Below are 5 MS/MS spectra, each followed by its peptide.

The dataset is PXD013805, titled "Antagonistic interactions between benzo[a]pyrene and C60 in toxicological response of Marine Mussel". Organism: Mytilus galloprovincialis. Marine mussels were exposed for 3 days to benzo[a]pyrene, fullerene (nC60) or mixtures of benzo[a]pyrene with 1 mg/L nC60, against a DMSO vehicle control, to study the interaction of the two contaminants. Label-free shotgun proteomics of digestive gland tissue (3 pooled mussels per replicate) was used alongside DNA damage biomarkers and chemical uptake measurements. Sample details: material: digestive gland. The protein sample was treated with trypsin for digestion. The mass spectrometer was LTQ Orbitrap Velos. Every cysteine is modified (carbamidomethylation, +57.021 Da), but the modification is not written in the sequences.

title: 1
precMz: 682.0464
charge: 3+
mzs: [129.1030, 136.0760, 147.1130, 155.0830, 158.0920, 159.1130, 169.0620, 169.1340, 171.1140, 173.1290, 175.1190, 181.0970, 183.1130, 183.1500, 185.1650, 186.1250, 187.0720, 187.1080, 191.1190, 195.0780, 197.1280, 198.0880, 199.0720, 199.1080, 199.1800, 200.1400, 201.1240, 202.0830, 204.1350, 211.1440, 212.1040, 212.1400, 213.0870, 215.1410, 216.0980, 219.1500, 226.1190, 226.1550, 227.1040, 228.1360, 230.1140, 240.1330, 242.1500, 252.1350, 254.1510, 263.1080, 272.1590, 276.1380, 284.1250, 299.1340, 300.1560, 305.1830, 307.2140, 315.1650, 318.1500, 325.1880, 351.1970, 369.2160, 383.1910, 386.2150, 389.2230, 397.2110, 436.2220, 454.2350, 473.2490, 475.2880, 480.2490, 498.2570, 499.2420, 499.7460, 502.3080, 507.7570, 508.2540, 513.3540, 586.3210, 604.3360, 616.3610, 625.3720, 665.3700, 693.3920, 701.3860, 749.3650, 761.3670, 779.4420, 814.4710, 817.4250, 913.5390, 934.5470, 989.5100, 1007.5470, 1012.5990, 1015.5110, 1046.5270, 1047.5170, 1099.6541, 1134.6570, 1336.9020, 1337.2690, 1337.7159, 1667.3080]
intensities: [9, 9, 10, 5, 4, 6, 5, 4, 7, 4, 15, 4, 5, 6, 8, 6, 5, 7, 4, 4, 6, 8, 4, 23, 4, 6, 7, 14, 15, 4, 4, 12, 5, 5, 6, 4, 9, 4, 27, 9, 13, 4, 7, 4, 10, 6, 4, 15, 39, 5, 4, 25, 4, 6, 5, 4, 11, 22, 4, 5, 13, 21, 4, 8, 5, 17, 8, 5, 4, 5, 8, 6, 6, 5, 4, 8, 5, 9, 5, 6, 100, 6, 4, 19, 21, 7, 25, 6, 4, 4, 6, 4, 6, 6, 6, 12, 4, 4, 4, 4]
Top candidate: M[Oxidation]KILNSNQSVVIPEGLTGK (almost certain)
Theoretical neutral mass: 2043.1034 Da; Cleavages seen: 14 of 18; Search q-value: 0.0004
Assigned peaks:
  147.1130 y1
  204.1350 y2
  305.1830 y3
  475.2880 y5
  604.3360 y6
  701.3860 y7
  351.1970 y7^2+
  814.4710 y8
  913.5390 y9
  1012.5990 y10
  1099.6541 y11
  276.1380 b2
  389.2230 b3
  502.3080 b4
  817.4250 b7
  473.2490 b8^2+
  129.1030 y1-18
  186.1250 y2-18
  187.1080 y2-17
  201.1240 y4-17^2+
  586.3210 y6-18
  212.1400 b2-64
  507.7570 b9-18^2+
  508.2540 b9-17^2+
  254.1510 internal GLT-18
  272.1590 internal GLT
  284.1250 internal PEG
  300.1560 internal EGL
  315.1650 internal LNS
  397.2110 internal IPEG
  498.2570 internal PEGLT

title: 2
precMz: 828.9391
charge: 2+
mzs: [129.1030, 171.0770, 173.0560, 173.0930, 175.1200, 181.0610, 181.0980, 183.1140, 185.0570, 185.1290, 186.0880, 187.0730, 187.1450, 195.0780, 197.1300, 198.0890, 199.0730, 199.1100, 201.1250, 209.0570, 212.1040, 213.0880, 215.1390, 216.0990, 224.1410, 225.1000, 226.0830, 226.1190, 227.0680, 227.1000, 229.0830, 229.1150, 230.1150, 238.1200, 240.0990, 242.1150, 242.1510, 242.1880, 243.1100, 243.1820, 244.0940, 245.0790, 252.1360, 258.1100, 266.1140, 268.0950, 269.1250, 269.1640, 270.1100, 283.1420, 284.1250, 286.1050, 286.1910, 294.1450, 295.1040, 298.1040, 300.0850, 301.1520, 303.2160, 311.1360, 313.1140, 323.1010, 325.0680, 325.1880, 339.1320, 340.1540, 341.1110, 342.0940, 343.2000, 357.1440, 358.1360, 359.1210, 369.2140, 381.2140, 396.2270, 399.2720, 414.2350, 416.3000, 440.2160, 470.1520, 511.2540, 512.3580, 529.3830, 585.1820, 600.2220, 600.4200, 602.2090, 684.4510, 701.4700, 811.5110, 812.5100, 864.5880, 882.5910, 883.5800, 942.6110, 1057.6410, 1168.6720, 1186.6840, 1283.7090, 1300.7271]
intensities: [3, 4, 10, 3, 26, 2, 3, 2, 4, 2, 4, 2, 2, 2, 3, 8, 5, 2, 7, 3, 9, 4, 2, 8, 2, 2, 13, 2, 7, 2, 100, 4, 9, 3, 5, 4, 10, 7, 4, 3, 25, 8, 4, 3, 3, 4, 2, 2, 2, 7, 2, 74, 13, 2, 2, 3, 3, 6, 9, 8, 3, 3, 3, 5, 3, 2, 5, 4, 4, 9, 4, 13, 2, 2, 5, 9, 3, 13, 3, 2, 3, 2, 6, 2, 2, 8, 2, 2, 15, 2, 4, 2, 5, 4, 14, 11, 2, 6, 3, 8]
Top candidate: [Acetyl]-ADGANEDLQTAILKR (almost certain)
Theoretical neutral mass: 1655.8479 Da; Cleavages seen: 12 of 14; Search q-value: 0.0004
Assigned peaks:
  175.1200 y1
  303.2160 y2
  416.3000 y3
  529.3830 y4
  600.4200 y5
  701.4700 y6
  942.6110 y8
  1057.6410 y9
  1186.6840 y10
  1300.7271 y11
  229.0830 b2
  286.1050 b3
  357.1440 b4
  600.2220 b6
  286.1910 y2-17
  399.2720 y3-17
  512.3580 y4-17
  811.5110 y7-18
  812.5100 y7-17
  1168.6720 y10-18
  1283.7090 y11-17
  268.0950 b3-18
  339.1320 b4-18
  258.1100 a3
  173.0560 internal DG
  173.0930 internal TA
  185.1290 internal AI
  186.0880 internal AN
  212.1040 internal QT-18
  216.0990 internal NE-28
  226.0830 internal NE-18
  227.0680 internal ED-18
  230.1150 internal QT
  242.1510 internal LQ
  242.1880 internal LK
  243.1100 internal GAN
  244.0940 internal NE
  245.0790 internal ED
  283.1420 internal QTA-18
  301.1520 internal QTA
  325.1880 internal LQT-18
  341.1110 internal NED-18
  343.2000 internal LQT
  358.1360 internal DGAN
  359.1210 internal NED
  414.2350 internal LQTA

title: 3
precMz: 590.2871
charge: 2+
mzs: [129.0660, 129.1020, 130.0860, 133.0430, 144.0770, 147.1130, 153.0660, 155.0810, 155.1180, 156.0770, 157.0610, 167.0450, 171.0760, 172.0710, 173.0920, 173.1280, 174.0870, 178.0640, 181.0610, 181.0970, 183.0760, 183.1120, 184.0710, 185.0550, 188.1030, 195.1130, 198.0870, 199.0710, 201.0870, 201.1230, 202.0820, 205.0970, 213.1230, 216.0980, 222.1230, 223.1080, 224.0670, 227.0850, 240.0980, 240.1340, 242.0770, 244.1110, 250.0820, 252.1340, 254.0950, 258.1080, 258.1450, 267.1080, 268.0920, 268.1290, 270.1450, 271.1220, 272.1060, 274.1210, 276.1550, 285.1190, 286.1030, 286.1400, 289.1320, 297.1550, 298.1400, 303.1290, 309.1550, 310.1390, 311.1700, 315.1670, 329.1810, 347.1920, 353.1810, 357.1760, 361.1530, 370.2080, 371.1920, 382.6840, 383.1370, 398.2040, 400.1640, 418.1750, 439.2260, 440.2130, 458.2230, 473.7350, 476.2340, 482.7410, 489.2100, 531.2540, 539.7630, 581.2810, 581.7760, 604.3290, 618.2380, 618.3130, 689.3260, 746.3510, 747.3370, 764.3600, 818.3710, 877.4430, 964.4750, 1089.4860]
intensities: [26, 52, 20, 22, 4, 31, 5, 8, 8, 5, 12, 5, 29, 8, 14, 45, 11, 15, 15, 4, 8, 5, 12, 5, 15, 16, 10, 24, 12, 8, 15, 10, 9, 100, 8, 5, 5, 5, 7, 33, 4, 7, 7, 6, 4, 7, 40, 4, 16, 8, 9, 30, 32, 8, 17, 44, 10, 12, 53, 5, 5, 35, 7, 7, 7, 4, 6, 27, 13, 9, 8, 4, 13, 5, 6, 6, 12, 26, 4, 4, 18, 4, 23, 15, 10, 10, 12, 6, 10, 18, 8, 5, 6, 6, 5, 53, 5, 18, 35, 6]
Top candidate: TNSICKEAEK (almost certain)
Theoretical neutral mass: 1178.5601 Da; Cleavages seen: 9 of 9; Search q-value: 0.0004
Assigned peaks:
  147.1130 y1
  276.1550 y2
  347.1920 y3
  476.2340 y4
  604.3290 y5
  764.3600 y6
  382.6840 y6^2+
  877.4430 y7
  439.2260 y7^2+
  964.4750 y8
  482.7410 y8^2+
  539.7630 y9^2+
  216.0980 b2
  303.1290 b3
  129.1020 y1-18
  130.0860 y1-17
  258.1450 y2-18
  329.1810 y3-18
  458.2230 y4-18
  746.3510 y6-18
  747.3370 y6-17
  473.7350 y8-18^2+
  531.2540 y9-17^2+
  198.0870 b2-18
  199.0710 b2-17
  285.1190 b3-18
  286.1030 b3-17
  398.2040 b4-18
  188.1030 a2
  581.2810 prec-18^2+
  581.7760 prec-17^2+
  173.0920 internal EA-28
  173.1280 internal SI-28
  174.0870 internal NS-28
  183.0760 internal EA-18
  183.1120 internal SI-18
  184.0710 internal NS-18
  201.0870 internal EA
  201.1230 internal SI
  202.0820 internal NS
  274.1210 internal IC
  289.1320 internal CK
  297.1550 internal NSI-18
  315.1670 internal NSI
  361.1530 internal SIC
  400.1640 internal CKE-18
  418.1750 internal CKE
  489.2100 internal CKEA
  133.0430 imm(C(cam))

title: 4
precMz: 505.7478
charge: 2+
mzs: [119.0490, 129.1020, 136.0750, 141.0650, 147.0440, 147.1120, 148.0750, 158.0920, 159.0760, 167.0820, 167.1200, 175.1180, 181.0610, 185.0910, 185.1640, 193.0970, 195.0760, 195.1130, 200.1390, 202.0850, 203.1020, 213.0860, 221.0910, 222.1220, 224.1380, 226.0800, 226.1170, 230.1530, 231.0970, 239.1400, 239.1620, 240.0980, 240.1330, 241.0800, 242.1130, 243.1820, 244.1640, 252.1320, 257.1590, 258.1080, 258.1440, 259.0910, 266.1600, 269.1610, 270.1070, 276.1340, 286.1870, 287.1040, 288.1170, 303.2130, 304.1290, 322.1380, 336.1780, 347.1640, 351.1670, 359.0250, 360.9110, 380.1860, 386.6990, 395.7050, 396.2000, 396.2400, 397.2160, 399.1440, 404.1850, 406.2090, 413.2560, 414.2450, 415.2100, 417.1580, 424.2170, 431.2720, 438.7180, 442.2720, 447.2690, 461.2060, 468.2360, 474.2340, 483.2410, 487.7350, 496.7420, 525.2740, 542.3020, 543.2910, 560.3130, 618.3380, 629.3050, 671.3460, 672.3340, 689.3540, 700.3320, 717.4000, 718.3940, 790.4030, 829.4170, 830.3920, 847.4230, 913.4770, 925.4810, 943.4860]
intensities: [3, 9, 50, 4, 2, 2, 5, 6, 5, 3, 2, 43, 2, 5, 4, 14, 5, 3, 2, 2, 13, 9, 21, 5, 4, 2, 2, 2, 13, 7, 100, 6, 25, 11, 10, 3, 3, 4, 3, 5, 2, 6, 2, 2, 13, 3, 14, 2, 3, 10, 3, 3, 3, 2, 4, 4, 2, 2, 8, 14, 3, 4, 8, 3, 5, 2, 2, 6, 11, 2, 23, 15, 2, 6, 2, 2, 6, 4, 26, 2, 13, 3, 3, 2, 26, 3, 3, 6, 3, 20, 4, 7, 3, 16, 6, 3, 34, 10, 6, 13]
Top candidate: YGTEEQKR (almost certain)
Theoretical neutral mass: 1009.4829 Da; Cleavages seen: 7 of 7; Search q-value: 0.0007
Assigned peaks:
  175.1180 y1
  303.2130 y2
  431.2720 y3
  560.3130 y4
  689.3540 y5
  790.4030 y6
  395.7050 y6^2+
  847.4230 y7
  424.2170 y7^2+
  221.0910 b2
  322.1380 b3
  158.0920 y1-17
  286.1870 y2-17
  414.2450 y3-17
  542.3020 y4-18
  543.2910 y4-17
  671.3460 y5-18
  672.3340 y5-17
  336.1780 y5-18^2+
  386.6990 y6-18^2+
  829.4170 y7-18
  830.3920 y7-17
  415.2100 y7-18^2+
  304.1290 b3-18
  193.0970 a2
  496.7420 prec-18^2+
  141.0650 internal GT-18
  159.0760 internal GT
  203.1020 internal TE-28
  213.0860 internal TE-18
  231.0970 internal TE
  240.0980 internal EQ-18
  241.0800 internal EE-18
  257.1590 internal QK
  258.1080 internal EQ
  259.0910 internal EE
  270.1070 internal GTE-18
  288.1170 internal GTE
  417.1580 internal GTEE
  136.0750 imm(Y)

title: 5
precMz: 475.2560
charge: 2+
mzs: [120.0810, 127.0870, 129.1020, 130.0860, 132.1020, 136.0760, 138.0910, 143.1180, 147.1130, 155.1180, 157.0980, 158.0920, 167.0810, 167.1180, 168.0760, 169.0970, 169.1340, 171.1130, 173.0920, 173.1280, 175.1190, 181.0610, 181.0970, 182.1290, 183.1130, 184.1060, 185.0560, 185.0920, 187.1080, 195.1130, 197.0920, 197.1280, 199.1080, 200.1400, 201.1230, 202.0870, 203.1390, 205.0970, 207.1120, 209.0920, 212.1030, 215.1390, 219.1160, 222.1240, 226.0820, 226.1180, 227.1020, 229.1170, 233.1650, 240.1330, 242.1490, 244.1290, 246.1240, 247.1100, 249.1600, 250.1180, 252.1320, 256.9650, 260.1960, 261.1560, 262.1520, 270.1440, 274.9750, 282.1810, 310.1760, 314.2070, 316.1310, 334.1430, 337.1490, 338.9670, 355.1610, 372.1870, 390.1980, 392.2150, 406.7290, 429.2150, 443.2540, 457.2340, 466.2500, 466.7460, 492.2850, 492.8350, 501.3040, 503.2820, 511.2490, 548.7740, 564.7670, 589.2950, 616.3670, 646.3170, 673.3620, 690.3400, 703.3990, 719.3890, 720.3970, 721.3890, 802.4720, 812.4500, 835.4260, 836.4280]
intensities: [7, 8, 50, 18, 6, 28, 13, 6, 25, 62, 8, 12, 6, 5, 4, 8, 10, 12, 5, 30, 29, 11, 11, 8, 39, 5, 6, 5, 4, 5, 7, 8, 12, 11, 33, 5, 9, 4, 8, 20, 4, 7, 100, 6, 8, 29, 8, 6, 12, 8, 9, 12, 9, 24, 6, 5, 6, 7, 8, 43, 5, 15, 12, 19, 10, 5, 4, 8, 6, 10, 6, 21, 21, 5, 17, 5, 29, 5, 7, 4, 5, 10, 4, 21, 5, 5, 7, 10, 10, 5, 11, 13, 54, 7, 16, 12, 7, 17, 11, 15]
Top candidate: M[Oxidation]VSLIENK (almost certain)
Theoretical neutral mass: 948.4950 Da; Cleavages seen: 7 of 7; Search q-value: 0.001
Assigned peaks:
  147.1130 y1
  261.1560 y2
  390.1980 y3
  503.2820 y4
  616.3670 y5
  703.3990 y6
  802.4720 y7
  247.1100 b2
  334.1430 b3
  129.1020 y1-18
  130.0860 y1-17
  244.1290 y2-17
  372.1870 y3-18
  183.1130 b2-64
  270.1440 b3-64
  316.1310 b3-18
  429.2150 b4-18
  219.1160 a2
  443.2540 prec-64^2+
  466.2500 prec-18^2+
  466.7460 prec-17^2+
  314.2070 internal SLI